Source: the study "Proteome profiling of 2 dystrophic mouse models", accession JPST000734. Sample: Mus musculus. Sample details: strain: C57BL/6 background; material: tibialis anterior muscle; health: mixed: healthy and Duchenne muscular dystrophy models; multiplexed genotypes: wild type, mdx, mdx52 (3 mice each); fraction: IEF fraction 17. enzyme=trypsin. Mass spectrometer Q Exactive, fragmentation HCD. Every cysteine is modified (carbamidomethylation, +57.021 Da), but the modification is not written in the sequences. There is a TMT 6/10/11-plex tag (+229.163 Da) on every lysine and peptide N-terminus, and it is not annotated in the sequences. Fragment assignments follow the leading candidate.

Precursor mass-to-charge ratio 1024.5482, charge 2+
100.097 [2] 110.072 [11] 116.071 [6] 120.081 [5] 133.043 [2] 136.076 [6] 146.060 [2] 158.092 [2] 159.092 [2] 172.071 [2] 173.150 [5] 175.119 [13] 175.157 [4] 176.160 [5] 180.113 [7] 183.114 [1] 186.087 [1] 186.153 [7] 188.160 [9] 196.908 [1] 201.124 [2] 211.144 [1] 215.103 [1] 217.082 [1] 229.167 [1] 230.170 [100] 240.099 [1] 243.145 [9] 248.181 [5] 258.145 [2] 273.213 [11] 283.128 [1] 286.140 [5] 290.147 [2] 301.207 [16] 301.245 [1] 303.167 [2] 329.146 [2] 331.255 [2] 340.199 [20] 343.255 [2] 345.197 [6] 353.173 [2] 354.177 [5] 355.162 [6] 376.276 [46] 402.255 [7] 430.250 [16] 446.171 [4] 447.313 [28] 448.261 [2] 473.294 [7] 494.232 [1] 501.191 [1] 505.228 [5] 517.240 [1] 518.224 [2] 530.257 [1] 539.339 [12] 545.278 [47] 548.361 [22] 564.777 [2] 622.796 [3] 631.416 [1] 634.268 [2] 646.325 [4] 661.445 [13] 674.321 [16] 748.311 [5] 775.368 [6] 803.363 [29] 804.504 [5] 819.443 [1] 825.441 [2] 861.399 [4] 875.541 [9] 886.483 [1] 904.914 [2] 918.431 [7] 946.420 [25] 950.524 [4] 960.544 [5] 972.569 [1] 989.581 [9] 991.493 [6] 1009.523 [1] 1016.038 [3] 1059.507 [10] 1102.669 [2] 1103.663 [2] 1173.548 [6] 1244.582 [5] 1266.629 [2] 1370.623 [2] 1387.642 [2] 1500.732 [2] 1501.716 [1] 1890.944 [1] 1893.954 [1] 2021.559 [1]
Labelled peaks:
tag ion 230.170
b3 545.278
y1 376.276
b5 803.363
y2 447.313
b6 946.420
y3 548.361
b4 674.321
b2 430.250
b1 301.207
y4 661.445
a1 273.213
b7 1059.507
y7 989.581
y6 875.541
a2 402.255
a6 918.431
b8 1173.548
a5 775.368
y5 804.504
b9 1244.582
a4 646.325
parent-17^2 1016.038
b10 1387.642
b11 1500.732
y8 13C 1103.663
y8 1102.669
internal-NA-28 158.092
b10-17 1370.623
internal-NAE(+14.02) 329.146
internal-NA 186.087
internal-AE(+14.02) 215.103
Likeliest peptide: AEDEEE(+14.02)INAE(+14.02)LTAK
Probability: 0.90
Close rivals: none found
Mods: methylation on E6 and methylation on E10; Calculated monoisotopic mass: 2047.0727 Da; Precursor mass error: +4.5 ppm; Intensity explained: 64%; Neutral mass: 2047.082 Da; Order taken from the database: none